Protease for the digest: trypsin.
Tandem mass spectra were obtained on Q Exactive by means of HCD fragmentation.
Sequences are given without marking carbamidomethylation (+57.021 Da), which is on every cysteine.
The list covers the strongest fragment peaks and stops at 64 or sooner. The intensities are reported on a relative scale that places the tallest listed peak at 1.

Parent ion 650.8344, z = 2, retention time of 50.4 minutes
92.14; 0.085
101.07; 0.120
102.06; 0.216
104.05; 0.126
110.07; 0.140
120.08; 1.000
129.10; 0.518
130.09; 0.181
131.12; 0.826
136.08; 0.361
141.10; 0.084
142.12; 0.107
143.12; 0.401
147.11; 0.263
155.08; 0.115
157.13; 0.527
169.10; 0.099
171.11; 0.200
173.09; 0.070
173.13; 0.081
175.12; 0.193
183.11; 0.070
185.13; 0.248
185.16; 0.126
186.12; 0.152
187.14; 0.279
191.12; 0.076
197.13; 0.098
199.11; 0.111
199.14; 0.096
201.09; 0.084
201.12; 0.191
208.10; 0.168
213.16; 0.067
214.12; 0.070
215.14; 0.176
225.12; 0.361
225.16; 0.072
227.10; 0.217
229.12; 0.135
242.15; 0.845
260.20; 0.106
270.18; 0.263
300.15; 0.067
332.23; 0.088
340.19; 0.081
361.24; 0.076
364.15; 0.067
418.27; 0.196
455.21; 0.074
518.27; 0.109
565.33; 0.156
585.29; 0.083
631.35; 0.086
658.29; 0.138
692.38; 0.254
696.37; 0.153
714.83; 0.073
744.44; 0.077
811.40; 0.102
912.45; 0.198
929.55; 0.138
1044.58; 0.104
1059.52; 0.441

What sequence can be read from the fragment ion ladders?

Precursor: m/z 650.8344; charge: 2+; neutral mass: 1299.654 Da.

y-ion series, C-terminus onward, starting at 19.018 (water plus a proton):
y1 147.11: +128.09 = K
y2 260.20: +113.09 = L/I
y3 361.24: +101.04 = T
y4 418.27: +57.03 = G
y5 565.33: +147.06 = F
y6 696.37: +131.04 = M
y7 811.40: +115.03 = D
y8 912.45: +101.05 = T
y9 1059.52: +147.07 = F
Delta (MH+ - last y): 241.14 = a gap, perhaps L/I + Q

Sequence with mass gaps: (241.14 Da)FTDMFGTLK. L = Leu or Ile.

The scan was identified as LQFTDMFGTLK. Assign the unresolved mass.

- LQ: calculated 241.143, observed 241.14
Its calculated mass is 1299.653 Da, and the precursor gives 1299.654.

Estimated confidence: confident
Assigned peaks: 101.07 is immonium Q | 104.05 is immonium M | 120.08 is immonium F | 129.10 is y(1)-H2O | 130.09 is y(1)-NH3 | 147.11 is y(1) | 225.12 is b(2)-NH3 | 242.15 is b(2) | 260.20 is y(2) | 361.24 is y(3) | 364.15 is int(FTD) | 418.27 is y(4) | 565.33 is y(5) | 585.29 is y(10)-H2O^2 | 696.37 is y(6) | 811.40 is y(7) | 912.45 is y(8) | 1059.52 is y(9)